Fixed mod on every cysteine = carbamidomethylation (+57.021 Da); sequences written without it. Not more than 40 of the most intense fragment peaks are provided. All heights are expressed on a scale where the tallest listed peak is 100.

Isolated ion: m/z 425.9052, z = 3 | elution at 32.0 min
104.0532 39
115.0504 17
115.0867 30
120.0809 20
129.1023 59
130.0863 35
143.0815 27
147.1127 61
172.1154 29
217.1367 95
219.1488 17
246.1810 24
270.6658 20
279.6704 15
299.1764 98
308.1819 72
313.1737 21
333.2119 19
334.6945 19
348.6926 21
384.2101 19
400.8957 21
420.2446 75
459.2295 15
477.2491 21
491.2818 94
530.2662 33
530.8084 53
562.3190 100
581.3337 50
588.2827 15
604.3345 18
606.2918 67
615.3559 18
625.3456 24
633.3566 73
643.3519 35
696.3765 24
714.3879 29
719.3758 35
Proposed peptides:
1. GGTSRALAAASSVK [99%]
Formula: C52H94N18O19; Calculated monoisotopic mass: 1274.6943 Da; Mass error: -0.4 ppm; Share of listed intensity explained: 61%; Cleavages seen: 11 of 13; Protein: Serine/threonine-protein kinase DCLK2 (DCLK2, Q8N568); Location: 171-184; Taxon: Homo sapiens; Observed mass: 1274.694 Da; Order not fixed by the main ion series: S4-R5
What each peak is: 147.1127 = y1, 246.1810 = y2, 333.2119 = y3, 420.2446 = y4, 491.2818 = y5, 562.3190 = y6, 633.3566 = y7, 530.8084 = y11²⁺, 581.3337 = y12²⁺, 115.0504 = b2, 459.2295 = b5, 530.2662 = b6, 643.3519 = b7, 714.3879 = b8, 129.1023 = y1-H2O, 130.0863 = y1-NH3, 625.3456 = b7-H2O, 313.1737 = b7-H2O²⁺, 696.3765 = b8-H2O, 348.6926 = b8-H2O²⁺, 384.2101 = b9-H2O²⁺, 615.3559 = a7, 115.0867 = internal AA-CO, 143.0815 = internal AA

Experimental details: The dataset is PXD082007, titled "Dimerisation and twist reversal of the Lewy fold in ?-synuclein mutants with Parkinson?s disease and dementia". Sample organism: Homo sapiens. The peptides result from digestion with trypsin. Ions fragmented via HCD.